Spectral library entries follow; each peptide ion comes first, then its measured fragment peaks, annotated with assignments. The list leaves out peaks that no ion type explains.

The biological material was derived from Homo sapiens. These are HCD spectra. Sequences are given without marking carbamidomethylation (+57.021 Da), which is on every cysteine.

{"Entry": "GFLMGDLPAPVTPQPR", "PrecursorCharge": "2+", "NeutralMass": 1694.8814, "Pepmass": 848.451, "MZ": [120.082,177.104,205.098,255.146,272.174,304.098,318.183,417.182,449.221,481.781,497.287,598.332,603.268,621.273,706.362,716.348,734.356,794.458,865.486,962.545,1075.634,1190.655,1247.683], "rel": [29,22,60,16,34,37,165,28,26,19,79,82,22,71,29,21,35,222,26,999,88,29,106], "label": ["Imm-F","a2","b2","y2-NH3","y2","internal MGD","b3","internal LMGD","b4","y9 2+","y4","y5","b6-H2O","b6","a7","b7-H2O","b7","y7","y8","y9","y10","y11","y12"]}
Certainty: high, 99%